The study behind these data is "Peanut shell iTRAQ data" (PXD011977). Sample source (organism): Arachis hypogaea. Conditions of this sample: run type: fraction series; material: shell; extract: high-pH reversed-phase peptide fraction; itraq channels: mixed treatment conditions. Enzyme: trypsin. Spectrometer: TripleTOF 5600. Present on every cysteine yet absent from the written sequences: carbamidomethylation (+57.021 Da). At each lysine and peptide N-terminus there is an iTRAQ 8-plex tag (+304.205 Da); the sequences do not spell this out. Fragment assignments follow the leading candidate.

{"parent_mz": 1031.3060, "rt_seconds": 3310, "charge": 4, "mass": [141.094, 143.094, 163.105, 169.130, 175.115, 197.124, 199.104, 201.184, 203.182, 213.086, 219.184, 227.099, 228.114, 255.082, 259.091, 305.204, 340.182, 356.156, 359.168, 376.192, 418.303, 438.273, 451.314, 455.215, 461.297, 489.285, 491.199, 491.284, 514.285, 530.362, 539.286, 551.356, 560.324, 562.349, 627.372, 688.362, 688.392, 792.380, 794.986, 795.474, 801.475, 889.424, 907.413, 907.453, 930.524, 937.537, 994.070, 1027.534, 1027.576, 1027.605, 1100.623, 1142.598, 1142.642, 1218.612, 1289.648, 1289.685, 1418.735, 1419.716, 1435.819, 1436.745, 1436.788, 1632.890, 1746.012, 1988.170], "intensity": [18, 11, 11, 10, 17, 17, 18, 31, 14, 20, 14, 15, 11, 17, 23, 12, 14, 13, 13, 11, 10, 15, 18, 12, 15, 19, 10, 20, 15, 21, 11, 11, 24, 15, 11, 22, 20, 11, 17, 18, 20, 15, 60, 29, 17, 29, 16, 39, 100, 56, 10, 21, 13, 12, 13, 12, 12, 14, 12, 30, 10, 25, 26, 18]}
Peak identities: 376.19: y3 +NSR, 489.29: y4 +L, 560.32: y5 +A, 688.36: y6 +Q, 1027.53: y9 +PEI, 514.29: y9^2+, 1142.60: y10 +D, 1289.65: y11 +F, 491.28: b1 +W, 792.38: b4 +ADD, 907.41: b5 +D, 1436.75: b7 +PK, 1632.89: b9 +PV, 994.07: b12^2+ +IQL, 359.17: y3-NH3, 1418.74: b7-H2O, 1419.72: b7-NH3, 438.27: int(PVIQ), 455.22: int(DPEI), 491.20: int(PDFM), 539.29: int(PEIQA), 551.36: int(PVIQL)
Call: WADDDPKPVIQLPDFMGGIEFDPEIQALNSR (strong, 90%)
Mods: only the fixed ones
Monoisotopic mass: 4121.1029 Da
Error: +22.3 ppm
Bond coverage: 13 of 30
Measured neutral mass: 4121.195 Da
Residues the ladder does not order: A2-D4, P6-K7, P8-V9, I10-L12, P13-E20, P23-I25, N29-R31